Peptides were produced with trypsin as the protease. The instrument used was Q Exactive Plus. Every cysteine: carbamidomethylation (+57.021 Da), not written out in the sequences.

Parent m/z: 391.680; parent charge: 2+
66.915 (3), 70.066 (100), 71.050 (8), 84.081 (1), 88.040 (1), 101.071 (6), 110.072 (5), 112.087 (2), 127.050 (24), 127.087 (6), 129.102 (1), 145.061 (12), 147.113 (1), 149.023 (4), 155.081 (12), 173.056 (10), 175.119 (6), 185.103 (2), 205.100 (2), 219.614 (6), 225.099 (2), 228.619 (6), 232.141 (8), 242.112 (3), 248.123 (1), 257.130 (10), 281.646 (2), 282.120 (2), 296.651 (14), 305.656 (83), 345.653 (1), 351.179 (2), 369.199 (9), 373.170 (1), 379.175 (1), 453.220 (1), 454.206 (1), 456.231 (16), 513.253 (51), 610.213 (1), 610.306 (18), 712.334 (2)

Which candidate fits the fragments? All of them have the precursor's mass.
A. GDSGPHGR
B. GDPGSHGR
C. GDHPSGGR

Answer: B

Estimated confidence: 0.99
Explained peaks:
ion	m/z
immonium P	70.07
immonium D	88.04
immonium H	110.07
immonium R-NH3	112.09
int(PG-CO)	127.09
a2	145.06
int(PG)	155.08
b2	173.06
y1	175.12
y4-H2O^2	219.61
int(SH)	225.10
y4^2	228.62
y2	232.14
a3	242.11
y5-H2O^2	248.12
y5^2	257.13
int(GSH)	282.12
y6-H2O^2	296.65
y6^2	305.66
y3	369.20
int(PGSH)	379.18
y4	456.23
y5	513.25
y6	610.31